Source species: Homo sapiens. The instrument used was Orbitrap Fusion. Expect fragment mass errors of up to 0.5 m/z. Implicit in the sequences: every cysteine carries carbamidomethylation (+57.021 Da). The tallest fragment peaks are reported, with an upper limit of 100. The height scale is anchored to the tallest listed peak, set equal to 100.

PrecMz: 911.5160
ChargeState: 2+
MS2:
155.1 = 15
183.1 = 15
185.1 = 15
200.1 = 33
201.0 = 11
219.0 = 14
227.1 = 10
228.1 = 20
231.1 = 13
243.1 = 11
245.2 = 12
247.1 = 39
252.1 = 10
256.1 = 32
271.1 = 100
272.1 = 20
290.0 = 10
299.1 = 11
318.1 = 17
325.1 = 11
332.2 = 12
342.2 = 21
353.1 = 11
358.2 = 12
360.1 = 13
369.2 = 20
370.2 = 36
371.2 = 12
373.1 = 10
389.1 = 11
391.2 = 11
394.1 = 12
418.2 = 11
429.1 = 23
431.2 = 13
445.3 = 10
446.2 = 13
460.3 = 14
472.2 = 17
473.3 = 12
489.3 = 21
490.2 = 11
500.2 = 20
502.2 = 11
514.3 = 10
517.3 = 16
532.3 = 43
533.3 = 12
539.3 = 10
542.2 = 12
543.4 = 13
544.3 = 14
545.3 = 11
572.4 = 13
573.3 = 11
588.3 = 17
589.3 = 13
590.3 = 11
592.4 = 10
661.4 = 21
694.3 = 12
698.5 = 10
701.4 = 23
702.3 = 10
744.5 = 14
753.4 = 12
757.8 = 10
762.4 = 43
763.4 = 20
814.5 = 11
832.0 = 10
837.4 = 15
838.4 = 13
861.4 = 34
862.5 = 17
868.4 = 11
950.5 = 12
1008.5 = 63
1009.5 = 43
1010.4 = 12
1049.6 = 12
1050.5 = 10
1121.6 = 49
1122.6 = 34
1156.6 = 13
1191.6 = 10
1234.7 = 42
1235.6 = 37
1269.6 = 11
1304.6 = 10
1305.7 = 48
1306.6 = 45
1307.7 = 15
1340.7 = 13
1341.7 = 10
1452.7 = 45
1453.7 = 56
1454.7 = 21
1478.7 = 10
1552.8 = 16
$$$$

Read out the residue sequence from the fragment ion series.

From precursor m/z 911.5160 and charge 2+, the neutral mass comes to 1821.017 Da.

Stepping through the y ions from the C-terminus, beginning from water plus a proton (19.018):
y? 155.1: +136.1 = unidentified residues
y? 256.1: +101.0 = T
y? 369.2: +113.1 = L/I
y? 532.3: +163.1 = Y
y? 661.4: +129.1 = E
y? 762.4: +101.0 = T
y? 861.4: +99.0 = V
y? 1008.5: +147.1 = F
y? 1121.6: +113.1 = L/I
y? 1234.7: +113.1 = L/I
y? 1305.7: +71.0 = A
y? 1452.7: +147.0 = F
Gap from the last y ion to MH+: 369.3 = unidentified residues

The b series is read from the N-terminus and starts from a proton (1.007):
b? 271.1: +270.1 = a gap that may be N + R (this step gives no order)
b? 370.2: +99.1 = V
b? 517.3: +147.1 = F
b? 588.3: +71.0 = A
b? 701.4: +113.1 = L/I
b? 814.5: +113.1 = L/I
b? 1453.7: +639.2 = unidentified residues
From the final b ion to the full peptide (MH+, water subtracted): 350.3 = unidentified residues

Sequence with mass gaps: [gap 270.1]VFALLFVTEYLT[gap 136.1]. L is written for L/I.

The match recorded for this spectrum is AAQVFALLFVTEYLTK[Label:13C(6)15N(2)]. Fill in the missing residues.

270.1: AAQ, 270.133 by calculation
136.1: K[Label:13C(6)15N(2)], 136.109 by calculation
Calculated mass 1821.017 Da; observed 1821.017 Da.

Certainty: very strong
Ions assigned: 155.1 -> y1 | 256.1 -> y2 | 369.2 -> y3 | 532.3 -> y4 | 661.4 -> y5 | 762.4 -> y6 | 861.4 -> y7 | 1008.5 -> y8 | 1121.6 -> y9 | 1234.7 -> y10 | 1305.7 -> y11 | 1452.7 -> y12 | 271.1 -> b3 | 370.2 -> b4 | 517.3 -> b5 | 588.3 -> b6 | 701.4 -> b7 | 814.5 -> b8 | 1453.7 -> b13 | 353.1 -> b4-NH3 | 500.2 -> b5-NH3 | 243.1 -> a3 | 342.2 -> a4 | 489.3 -> a5 | 371.2 -> b4 iso1 | 533.3 -> y4 iso1 | 702.3 -> b7 iso1 | 763.4 -> y6 iso1 | 862.5 -> y7 iso1 | 1009.5 -> y8 iso1 | 1122.6 -> y9 iso1 | 1235.6 -> y10 iso1 | 1306.6 -> y11 iso1 | 1454.7 -> b13 iso1